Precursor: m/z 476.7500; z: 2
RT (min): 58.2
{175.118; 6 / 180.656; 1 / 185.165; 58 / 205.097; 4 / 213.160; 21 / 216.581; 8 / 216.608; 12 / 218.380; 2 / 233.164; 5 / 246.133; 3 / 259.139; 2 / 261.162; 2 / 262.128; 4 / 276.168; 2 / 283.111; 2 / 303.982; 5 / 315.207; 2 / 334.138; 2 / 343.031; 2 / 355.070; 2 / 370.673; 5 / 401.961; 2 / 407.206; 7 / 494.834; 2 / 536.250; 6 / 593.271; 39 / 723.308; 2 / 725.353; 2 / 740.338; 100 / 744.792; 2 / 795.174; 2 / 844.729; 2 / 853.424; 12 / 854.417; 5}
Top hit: VLFGEMTR [99%]
Modified residues: none; Calculated mass: 951.4848 Da; Intensity explained: 82%; Bond coverage: 7 of 7; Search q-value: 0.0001; From protein: NADH dehydrogenase [ubiquinone] iron-sulfur protein 2, mitochondrial (ndufs2, F1Q4N4); Taxon: Danio rerio; Observed mass: 951.485 Da
Assignments:
y1	175.118
a2	185.165
FG internal	205.097
b2	213.160
LF-CO internal	233.164
y2-NH3	259.139
LF internal	261.162
y2	276.168
FGE internal	334.138
y6²⁺	370.673
y3	407.206
y4	536.250
y5	593.271
y6-NH3	723.308
y6	740.338
y7	853.424

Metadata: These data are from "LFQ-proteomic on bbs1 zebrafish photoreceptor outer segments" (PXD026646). The sample originates from Danio rerio. Conditions of this sample: material: photoreceptor outer segments (retina); genotype: bbs1 knockout; time: adult, 5 months; extract: sucrose gradient enriched outer segments. The peptides result from digestion with trypsin. MS2 spectra: HCD, acquired on Q Exactive HF.